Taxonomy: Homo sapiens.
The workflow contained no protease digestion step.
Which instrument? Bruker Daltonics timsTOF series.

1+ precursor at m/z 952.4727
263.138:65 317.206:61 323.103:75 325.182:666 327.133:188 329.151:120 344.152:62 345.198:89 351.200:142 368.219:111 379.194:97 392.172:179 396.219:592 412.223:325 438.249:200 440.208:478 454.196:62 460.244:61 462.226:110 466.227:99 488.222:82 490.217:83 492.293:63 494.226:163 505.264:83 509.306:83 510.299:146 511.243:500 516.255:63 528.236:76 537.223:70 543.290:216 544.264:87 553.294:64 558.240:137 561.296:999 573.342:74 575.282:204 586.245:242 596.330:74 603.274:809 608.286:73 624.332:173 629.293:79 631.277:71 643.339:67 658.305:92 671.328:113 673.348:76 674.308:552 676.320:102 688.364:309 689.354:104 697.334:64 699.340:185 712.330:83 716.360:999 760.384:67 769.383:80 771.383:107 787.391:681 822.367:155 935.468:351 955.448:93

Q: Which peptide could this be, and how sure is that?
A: IYDPNLAF
Reliability: confident, 99%
Alternatives: none in contention

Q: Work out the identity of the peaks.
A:
716.360	b6
561.296	y5
603.274	b5
787.391	b7
325.182	int. PNL
396.219	int. PNLA
440.208	int. DPNL
935.468	precursor-NH3
688.364	a6
586.245	b5-NH3
575.282	a5
699.340	b6-NH3
392.172	b3
822.367	y7-NH3
676.320	y6
658.305	y6-H2O
544.264	y5-NH3
769.383	b7-H2O

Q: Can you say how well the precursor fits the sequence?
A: Theoretical m/z 952.4775; mass error -5.0 ppm.